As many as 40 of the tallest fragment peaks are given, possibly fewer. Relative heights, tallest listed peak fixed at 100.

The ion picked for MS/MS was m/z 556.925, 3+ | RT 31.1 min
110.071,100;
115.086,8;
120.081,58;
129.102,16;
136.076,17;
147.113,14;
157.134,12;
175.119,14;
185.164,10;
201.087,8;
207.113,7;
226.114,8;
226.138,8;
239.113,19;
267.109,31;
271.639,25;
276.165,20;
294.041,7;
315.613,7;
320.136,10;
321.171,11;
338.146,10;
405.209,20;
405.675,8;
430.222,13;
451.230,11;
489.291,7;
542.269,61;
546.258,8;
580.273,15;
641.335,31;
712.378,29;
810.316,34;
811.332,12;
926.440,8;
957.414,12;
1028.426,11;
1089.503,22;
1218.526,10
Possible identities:
1. HEALEN[Deamidated]DFAVHETR, probability 95%
Modifications: deamidation on N6; Elemental formula: C71H105N21O26; Theoretical neutral mass: 1667.7540 Da; Explained intensity: 79%; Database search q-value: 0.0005; Protein's organism: Homo sapiens; Neutral mass: 1667.753 Da; Residues whose order the peaks leave open: H1-E2, N6-D7
Annotation:
175.119: y1
276.165: y2
405.209: y3
542.269: y4
271.639: y4^2
641.335: y5
321.171: y5^2
712.378: y6
430.222: y7^2
1089.503: y9
1218.526: y10
267.109: b2
338.146: b3
451.230: b4
226.114: b4^2
580.273: b5
810.316: b7
405.675: b7^2
1028.426: b9
320.136: b3-18
239.113: a2
201.087: EA internal
110.071: imm H
120.081: imm F

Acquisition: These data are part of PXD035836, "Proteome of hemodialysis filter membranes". The origin of the sample is Homo sapiens. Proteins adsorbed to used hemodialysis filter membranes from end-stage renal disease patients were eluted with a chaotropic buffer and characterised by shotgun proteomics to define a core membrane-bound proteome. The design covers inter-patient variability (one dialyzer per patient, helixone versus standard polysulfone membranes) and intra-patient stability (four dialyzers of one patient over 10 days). Recorded for this sample: material: hemodialysis membrane eluate; clinical group: end stage renal disease; treatment: hemodialysis; extract: chaotropic buffer elution; time: day 9; method: Orbitrap Exploris 480 with FAIMS. The protease used was trypsin. Method used for fragmentation: HCD.